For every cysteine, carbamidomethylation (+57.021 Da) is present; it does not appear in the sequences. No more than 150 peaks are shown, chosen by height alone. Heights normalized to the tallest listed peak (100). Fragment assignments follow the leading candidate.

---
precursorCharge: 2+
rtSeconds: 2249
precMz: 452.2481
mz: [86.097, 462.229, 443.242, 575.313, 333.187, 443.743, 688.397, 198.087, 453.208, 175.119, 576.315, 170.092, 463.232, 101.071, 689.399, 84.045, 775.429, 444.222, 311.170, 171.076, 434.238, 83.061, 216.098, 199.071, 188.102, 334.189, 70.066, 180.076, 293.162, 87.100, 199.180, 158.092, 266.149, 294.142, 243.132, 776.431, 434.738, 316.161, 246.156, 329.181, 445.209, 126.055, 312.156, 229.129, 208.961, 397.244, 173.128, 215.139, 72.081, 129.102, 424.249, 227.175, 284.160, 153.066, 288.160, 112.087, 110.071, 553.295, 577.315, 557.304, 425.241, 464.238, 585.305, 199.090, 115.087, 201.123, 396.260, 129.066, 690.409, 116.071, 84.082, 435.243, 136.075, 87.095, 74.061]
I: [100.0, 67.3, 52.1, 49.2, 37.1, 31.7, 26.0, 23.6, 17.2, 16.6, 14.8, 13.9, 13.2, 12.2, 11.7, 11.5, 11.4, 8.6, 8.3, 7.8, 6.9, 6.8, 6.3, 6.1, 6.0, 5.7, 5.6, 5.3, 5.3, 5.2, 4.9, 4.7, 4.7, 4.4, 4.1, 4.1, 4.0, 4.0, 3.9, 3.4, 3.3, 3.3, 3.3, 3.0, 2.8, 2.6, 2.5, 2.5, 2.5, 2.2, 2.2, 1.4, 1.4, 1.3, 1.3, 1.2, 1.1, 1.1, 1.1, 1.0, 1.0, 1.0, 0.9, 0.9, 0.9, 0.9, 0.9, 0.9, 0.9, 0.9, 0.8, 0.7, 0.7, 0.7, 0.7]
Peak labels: y1 (175.12) | y2 (246.16) | y3 (333.19) | y4 (462.23) | y5 (575.31) | y5++ (288.16) | y6 (688.40) | y7 (775.43) | b2 (216.10) | b3 (329.18) | y1-NH3 (158.09) | y2-NH3 (229.13) | y3-NH3 (316.16) | y4-H2O (444.22) | y5-H2O (557.30) | b2-H2O (198.09) | b2-NH3 (199.07) | b3-H2O (311.17) | b3-NH3 (312.16) | b4-NH3 (425.24) | b5-H2O (553.30) | a1 (101.07) | a2 (188.10) | p-H2O++ (443.24) | int. SL-CO (173.13) | int. LL-CO (199.18) | int. SL (201.12) | int. LE-CO (215.14) | int. LL (227.18) | int. LE (243.13) | imm. E-H2O (84.05) | imm. L/I (86.10) | imm. R-NH3 (112.09) | imm. L/I M+1 (87.10) | b2-H2O M+1 (199.09) | y3 M+1 (334.19) | p-H2O++ M+1 (443.74) | y4 M+1 (463.23) | y4 M+2 (464.24) | y5 M+1 (576.32) | y5 M+2 (577.32) | y6 M+1 (689.40) | y7 M+1 (776.43)
Proposed peptide: QSLLESAR
Certainty: very high
Modifications: none | Calculated monoisotopic mass: 902.4821 Da | Mass error: -0.6 ppm | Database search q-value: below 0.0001 | Protein match: PadR family transcriptional regulator (RAM_06340, A0A9R0NSF9) | Protein's organism: Amycolatopsis mediterranei | Order not fixed by the main ion series: none

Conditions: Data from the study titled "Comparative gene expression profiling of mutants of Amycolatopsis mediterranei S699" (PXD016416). Sample organism: Amycolatopsis mediterranei S699. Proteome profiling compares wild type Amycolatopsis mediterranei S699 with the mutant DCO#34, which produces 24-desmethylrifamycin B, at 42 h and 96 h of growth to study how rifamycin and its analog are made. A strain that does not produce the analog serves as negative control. The sample: material: cells. Enzymatic digestion was performed using trypsin. Spectra from Q Exactive.